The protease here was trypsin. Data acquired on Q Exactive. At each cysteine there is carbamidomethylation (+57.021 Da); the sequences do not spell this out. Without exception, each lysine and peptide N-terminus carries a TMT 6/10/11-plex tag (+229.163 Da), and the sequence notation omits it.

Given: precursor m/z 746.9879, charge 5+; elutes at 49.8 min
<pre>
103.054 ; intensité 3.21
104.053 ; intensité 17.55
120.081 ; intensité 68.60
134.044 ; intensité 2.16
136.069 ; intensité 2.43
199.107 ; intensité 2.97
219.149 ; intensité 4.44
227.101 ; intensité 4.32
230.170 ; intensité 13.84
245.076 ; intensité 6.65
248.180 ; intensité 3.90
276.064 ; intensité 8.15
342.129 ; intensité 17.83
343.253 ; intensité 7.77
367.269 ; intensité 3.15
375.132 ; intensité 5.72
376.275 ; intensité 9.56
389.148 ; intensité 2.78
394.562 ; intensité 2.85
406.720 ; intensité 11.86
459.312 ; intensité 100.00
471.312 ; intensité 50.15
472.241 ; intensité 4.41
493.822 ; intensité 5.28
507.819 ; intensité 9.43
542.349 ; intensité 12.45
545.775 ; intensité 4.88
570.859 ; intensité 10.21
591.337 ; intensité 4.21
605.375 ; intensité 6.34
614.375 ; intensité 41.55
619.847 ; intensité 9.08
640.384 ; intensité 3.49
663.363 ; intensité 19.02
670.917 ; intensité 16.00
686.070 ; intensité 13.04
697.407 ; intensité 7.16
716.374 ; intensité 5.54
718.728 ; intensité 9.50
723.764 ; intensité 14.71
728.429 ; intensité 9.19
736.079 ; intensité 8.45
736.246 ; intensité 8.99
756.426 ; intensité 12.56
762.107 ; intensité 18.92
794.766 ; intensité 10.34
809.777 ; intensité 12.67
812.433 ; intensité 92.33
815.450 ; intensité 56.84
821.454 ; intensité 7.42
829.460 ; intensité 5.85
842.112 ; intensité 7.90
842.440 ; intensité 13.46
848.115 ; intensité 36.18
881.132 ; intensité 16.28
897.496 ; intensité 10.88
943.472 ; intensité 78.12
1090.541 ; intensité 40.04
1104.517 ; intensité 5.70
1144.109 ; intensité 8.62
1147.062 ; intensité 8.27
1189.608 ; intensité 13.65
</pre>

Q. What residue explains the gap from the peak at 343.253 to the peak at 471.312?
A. The two peaks differ by 128.059; this matches glutamine (Q), residue mass 128.059.

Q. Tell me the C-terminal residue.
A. Lysine, written K.

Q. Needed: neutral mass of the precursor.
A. 3729.903 Da. Working: subtract the proton mass 1.00728 from the m/z, then multiply by 5.

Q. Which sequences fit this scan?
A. IQPEDMFVCDINEKDISGPS[Phospho]PSKK 95%

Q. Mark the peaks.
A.
459.312 y4²⁺
812.433 b5
943.472 b6
120.081 imm(F)
471.312 b2
614.375 y8-H3PO4²⁺
1090.541 b7
848.115 y16³⁺
663.363 y8²⁺
342.129 internal PED
104.053 imm(M)
881.132 y17³⁺
670.917 y9-H3PO4²⁺
230.170 whole tag
1189.608 b8
756.426 y14³⁺
542.349 y6-H3PO4²⁺
794.766 y15³⁺
570.859 y7-H3PO4²⁺
376.275 y1
718.728 y13³⁺
728.429 y10-H3PO4²⁺
619.847 y7²⁺
1147.062 b15²⁺
276.064 internal CD
343.253 b1
697.407 b4
245.076 internal ED
375.132 internal VCD
716.374 internal NEKD
493.822 y5-H3PO4²⁺
227.101 internal PE
591.337 y6²⁺
367.269 y2²⁺
199.107 internal PE-CO
394.562 y6³⁺
389.148 internal CDI

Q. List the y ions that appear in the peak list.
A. y1, y2, y4, y6, y7, y8, y13, y14, y15, y16 and y17.

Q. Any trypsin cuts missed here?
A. After K14 and K23; 2 in total.

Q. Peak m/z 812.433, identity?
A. Peak at m/z 812.433, assigned b5: the first 5 residues (IQPED), charge 1+.

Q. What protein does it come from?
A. Methylthioribulose-1-phosphate dehydratase (APIP, Q96GX9), residues 68 to 91.